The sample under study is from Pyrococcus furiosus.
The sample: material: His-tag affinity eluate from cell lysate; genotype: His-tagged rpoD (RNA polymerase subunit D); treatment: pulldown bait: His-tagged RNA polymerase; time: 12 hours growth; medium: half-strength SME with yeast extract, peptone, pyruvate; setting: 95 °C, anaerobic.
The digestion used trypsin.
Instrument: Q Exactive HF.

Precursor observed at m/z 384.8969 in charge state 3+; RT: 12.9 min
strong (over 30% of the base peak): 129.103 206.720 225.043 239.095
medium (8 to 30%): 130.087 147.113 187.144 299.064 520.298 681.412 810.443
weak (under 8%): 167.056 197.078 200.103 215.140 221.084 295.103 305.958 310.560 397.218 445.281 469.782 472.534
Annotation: 147.113 (y1 +K) | 445.281 (y4 +QAV) | 681.412 (y6 +HV) | 810.443 (y7 +E) | 469.782 (y8^2 +K) | 520.298 (y9^2 +T) | 215.140 (b2 +LT) | 129.103 (y1-H2O) | 130.087 (y1-NH3) | 397.218 (y7-NH3^2) | 187.144 (a2)
Top hit: LTKEHVQAVK (0.99)
Modifications: none; Calculated monoisotopic mass: 1151.6663 Da; Error: +2.3 ppm; Backbone bonds with an ion: 6 of 9; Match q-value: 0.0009